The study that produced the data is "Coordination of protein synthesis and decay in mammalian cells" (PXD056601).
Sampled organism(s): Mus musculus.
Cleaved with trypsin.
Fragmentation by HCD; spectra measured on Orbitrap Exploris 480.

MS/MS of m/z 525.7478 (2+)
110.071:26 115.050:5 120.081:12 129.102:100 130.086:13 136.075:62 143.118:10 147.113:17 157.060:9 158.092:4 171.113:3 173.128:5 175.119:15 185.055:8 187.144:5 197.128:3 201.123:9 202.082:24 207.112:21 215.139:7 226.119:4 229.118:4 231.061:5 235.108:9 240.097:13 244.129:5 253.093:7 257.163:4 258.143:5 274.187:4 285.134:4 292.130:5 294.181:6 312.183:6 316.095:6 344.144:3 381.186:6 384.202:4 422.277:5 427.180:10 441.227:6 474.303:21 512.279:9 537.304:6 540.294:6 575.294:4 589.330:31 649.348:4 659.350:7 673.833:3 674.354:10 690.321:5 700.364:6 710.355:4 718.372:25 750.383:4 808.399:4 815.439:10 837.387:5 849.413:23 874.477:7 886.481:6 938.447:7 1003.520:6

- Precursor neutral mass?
  Neutral mass: 1049.481 Da; formula: (m/z − 1.00728) × 2.

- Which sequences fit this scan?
  SNMEDSIVR
Match confidence: confident
Alternatives: -

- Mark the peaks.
  158.092 y1-NH3+, 175.119 y1+, 185.055 b2-NH3+, 202.082 b2+, 257.163 y2-NH3+, 274.187 y2+, 316.095 b3-NH3+, 474.303 y4+, 589.330 y5+, 700.364 y6-H2O+, 718.372 y6+, 849.413 y7+
Probably co-isolated: YAGVFHVEK (2+, m/z 525.27): 147.113 y1+, 235.108 b2+, 292.130 b3+, 512.279 y4+, 659.350 y5+, 815.439 y7+, 886.481 y8+